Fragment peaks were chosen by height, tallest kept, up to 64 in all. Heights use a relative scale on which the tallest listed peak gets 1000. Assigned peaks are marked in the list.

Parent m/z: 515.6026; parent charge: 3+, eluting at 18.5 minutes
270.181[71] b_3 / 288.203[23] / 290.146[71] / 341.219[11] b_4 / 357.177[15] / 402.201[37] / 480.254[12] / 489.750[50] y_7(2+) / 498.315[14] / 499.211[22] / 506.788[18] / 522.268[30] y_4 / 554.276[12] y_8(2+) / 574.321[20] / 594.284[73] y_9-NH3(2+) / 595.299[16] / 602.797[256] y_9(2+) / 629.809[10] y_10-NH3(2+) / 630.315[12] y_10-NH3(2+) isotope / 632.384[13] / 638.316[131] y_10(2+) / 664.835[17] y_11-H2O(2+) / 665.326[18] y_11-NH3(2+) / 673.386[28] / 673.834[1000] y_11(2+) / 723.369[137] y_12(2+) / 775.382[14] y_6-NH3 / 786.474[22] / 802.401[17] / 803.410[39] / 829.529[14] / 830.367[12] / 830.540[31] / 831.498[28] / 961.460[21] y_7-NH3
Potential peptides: {"VVAAPEWNRPYSR": "99%"}
Mods: none
Precursor error: -2.3 ppm
Explained intensity: 80%
Cleavages seen: 7 of 12
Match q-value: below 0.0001
Protein match: Glycine dehydrogenase (decarboxylating) (gcvP, Q1D7X2)
Protein positions: 908-920
Organism: Myxococcus xanthus
Measured neutral mass: 1543.786 Da
Residues the ladder does not order: W7-R9, P10-R13

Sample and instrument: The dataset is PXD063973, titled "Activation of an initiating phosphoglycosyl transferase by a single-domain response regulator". The sample analysed here came from Myxococcus xanthus DK 1622. Conditions of this sample: strain: DK1622 background; material: cells. Digestion protease: trypsin. Precursors were fragmented using HCD; instrument: Orbitrap Exploris 480.